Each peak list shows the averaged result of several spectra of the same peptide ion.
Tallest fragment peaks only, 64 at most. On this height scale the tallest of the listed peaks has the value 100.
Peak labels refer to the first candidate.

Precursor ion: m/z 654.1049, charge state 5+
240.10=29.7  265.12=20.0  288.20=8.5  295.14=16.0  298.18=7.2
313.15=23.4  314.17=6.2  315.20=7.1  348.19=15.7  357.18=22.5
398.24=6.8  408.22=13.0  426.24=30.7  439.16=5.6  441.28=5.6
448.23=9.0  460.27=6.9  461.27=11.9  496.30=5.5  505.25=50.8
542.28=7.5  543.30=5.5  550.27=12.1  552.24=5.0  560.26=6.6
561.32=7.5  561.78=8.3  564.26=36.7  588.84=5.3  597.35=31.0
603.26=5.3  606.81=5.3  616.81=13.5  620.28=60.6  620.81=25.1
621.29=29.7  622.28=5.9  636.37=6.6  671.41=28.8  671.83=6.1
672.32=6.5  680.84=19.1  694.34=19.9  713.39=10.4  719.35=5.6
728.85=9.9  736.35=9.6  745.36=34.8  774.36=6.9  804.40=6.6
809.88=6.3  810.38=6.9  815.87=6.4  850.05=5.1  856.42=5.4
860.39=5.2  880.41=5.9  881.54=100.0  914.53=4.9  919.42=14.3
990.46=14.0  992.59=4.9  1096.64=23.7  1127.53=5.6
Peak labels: y2 +IR at 288.20, y3 +C[+57.0215] at 448.23, y4 +G at 505.25, y5 +N[+0.9840] at 620.28, y6 +V at 719.35, y9++ +RDE at 560.26, y10++ +I at 616.81, y11++ +Q at 680.84, y12++ +E at 745.36, y13++ +E at 809.88, y14++ +T at 860.39, b4 at 460.27, b5 +T at 561.32, b7 +QD at 804.40, b8 +D at 919.42, b9 +A at 990.46, b10 +H at 1127.53, b10++ at 564.26, b11++ +I at 620.81, b12++ +F at 694.34, b13++ +C[+57.0215] at 774.36, b21+++ at 850.05, y5-NH3 at 603.26, y11-H2O++ at 671.83, y11-NH3++ at 672.32, y12-H2O++ at 736.35, b5-H2O at 543.30, b14-H2O++ at 815.87, int(DDAH) at 439.16, y5 M+1 at 621.29, y13++ M+1 at 810.38
Proposed peptides: {"VRGFTQDDAHIFC[+57.0215]TEEQIRDEVN[+0.9840]GC[+57.0215]IR": 0.99}
PTMs: carbamidomethylation on C13, deamidation on N23 and carbamidomethylation on C25 | Chemical formula: C136H212N42O48S2 | Monoisotopic mass: 3265.4881 Da | Explained intensity: 47% | Species: Escherichia coli | Residues the ladder does not order: V1-F4, Q6-D7, R19-E21, I26-R27

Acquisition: Organism(s): Escherichia coli. For these spectra the fragmentation method was HCD.